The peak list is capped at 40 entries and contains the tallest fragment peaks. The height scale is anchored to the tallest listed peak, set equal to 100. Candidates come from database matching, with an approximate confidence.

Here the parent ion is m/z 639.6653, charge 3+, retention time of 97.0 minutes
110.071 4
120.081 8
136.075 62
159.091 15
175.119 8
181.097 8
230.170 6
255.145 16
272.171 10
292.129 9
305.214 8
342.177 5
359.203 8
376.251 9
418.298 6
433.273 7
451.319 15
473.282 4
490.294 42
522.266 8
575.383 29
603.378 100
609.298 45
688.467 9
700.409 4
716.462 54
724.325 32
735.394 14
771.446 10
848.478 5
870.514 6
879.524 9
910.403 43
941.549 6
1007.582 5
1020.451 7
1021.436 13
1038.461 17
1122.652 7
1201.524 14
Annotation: 175.119: y1, 272.171: y2, 359.203: y3, 522.266: y4, 609.298: y5, 724.325: y6, 910.403: y7, 1038.461: y8, 1201.524: y9, 376.251: b1, 433.273: b2, 490.294: b3, 603.378: b4, 716.462: b5, 879.524: b6, 1007.582: b7, 255.145: y2-NH3, 342.177: y3-NH3, 1020.451: y8-H2O, 1021.436: y8-NH3, 575.383: a4, 688.467: a5, 292.129: int. YQ, 136.075: imm. Y, 159.091: imm. W, 305.214: intact tag
ID: (+304.21)-AGGLIYQWDSYSPR
ID confidence: 0.99
Mods: a TMTpro tag on the N-terminus; Chemical formula: C82[13C]7H130N20[15N]2O25; Calculated monoisotopic mass: 1915.9753 Da; Matched intensity: 85%; Bonds covered: 13 of 13; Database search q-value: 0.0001; Protein match: Trafficking protein particle complex subunit 4 (Trappc4, Q9ES56); Location: 12-25; Protein's organism: Mus musculus

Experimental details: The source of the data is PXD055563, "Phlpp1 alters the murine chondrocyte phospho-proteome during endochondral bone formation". Sample from Mus musculus. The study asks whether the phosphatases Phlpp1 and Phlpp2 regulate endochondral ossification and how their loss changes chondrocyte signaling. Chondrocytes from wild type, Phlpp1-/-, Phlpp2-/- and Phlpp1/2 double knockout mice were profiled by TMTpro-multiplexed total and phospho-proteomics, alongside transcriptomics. The sample: material: chondrocytes; extract: total protein (unenriched); fraction: 10. Protein digestion was performed with trypsin. Mass spectrometer: Orbitrap Fusion Lumos.